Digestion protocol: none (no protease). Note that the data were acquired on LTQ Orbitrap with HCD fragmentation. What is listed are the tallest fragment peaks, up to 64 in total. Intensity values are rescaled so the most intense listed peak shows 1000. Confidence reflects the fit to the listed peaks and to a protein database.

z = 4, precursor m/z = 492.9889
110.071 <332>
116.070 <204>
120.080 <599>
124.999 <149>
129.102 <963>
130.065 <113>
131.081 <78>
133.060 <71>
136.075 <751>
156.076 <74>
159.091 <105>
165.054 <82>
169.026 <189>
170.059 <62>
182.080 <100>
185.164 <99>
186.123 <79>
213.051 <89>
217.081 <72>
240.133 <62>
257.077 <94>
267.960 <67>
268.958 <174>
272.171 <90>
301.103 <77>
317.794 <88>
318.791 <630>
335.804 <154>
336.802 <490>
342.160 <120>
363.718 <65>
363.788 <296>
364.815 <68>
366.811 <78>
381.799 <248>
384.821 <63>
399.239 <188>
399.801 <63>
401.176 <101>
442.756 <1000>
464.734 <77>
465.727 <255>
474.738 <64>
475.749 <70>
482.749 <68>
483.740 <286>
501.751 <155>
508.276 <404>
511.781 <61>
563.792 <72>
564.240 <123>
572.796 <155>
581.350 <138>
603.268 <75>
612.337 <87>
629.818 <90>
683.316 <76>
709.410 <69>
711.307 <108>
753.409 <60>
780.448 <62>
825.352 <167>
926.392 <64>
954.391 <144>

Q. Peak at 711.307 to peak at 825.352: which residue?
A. Difference 114.045, in line with asparagine (N) (residue mass 114.043).

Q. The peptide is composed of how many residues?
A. Number of residues: 16.

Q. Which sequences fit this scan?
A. DERYFNEMSAQGLRPR (confidence 99%)

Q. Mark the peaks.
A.
442.76: y8++
136.08: immonium Y
120.08: immonium F
508.28: y9++
399.24: y7++
825.35: b6
572.80: y10++
954.39: b7
581.35: y5-NH3
564.24: b4
711.31: b5
401.18: b3
629.82: y11++
272.17: y2
683.32: a5
217.08: a2
563.79: y10-H2O++
709.41: y6-NH3
363.72: y6++
926.39: a7
780.45: y7-NH3

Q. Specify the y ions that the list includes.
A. y2, y6, y7, y8, y9, y10 and y11.

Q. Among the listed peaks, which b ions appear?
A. b3, b4, b5, b6 and b7.